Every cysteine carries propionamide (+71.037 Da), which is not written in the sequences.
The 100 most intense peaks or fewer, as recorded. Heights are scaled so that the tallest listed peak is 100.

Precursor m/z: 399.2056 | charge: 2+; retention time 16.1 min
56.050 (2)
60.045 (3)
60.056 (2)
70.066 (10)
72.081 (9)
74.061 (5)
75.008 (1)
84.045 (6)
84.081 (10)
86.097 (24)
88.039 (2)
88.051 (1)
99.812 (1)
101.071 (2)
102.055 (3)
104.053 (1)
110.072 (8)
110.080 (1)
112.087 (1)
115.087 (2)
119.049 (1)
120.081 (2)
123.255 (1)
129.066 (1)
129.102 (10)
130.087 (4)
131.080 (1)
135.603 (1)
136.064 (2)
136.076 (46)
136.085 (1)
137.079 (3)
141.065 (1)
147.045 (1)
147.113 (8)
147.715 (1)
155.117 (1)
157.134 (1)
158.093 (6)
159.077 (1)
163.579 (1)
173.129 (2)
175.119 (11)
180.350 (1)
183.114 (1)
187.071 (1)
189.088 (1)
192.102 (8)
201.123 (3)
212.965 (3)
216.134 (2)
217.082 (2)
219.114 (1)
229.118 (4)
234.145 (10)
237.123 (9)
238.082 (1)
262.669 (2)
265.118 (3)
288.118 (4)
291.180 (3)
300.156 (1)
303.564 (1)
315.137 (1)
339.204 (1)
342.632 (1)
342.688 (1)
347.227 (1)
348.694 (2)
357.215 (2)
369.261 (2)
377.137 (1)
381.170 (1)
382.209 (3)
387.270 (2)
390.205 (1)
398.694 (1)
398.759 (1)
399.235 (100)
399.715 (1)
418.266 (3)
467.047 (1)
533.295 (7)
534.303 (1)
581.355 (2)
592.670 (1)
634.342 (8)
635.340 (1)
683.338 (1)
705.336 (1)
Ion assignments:
mz,ion
147.113,y1
234.145,y2
347.227,y3
418.266,y4
533.295,y5
634.342,y6
265.118,b2
129.102,y1-H2O
130.087,y1-NH3
216.134,y2-H2O
201.123,y4-NH3++
237.123,a2
390.205,precursor-H2O++
159.077,int(DA-CO)
187.071,int(DA)
189.088,int(TD-CO)
217.082,int(TD)
288.118,int(TDA)
300.156,int(DAI)
60.045,imm S
74.061,imm T
84.081,imm K-NH3
86.097,imm L/I
88.039,imm D
136.076,imm Y
137.079,imm Y isotope
534.303,y5 isotope
635.340,y6 isotope
What it could be:
1. YTDAISK	near certain
PTMs: none
Elemental formula: C35H56N8O13
Calculated monoisotopic mass: 796.3967 Da
Precursor mass error: -0.0 ppm
Bond coverage: 6 of 6
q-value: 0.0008
From protein: DnaJ homolog subfamily C member 3 (DNAJC3, Q27968)
Neutral mass: 796.397 Da
Order not fixed by the main ion series: none

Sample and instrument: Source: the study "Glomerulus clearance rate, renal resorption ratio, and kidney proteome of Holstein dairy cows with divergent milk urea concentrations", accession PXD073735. In terms of species, the sample is from Bos taurus. The protease here was trypsin. For these measurements the instrument was Q Exactive HF.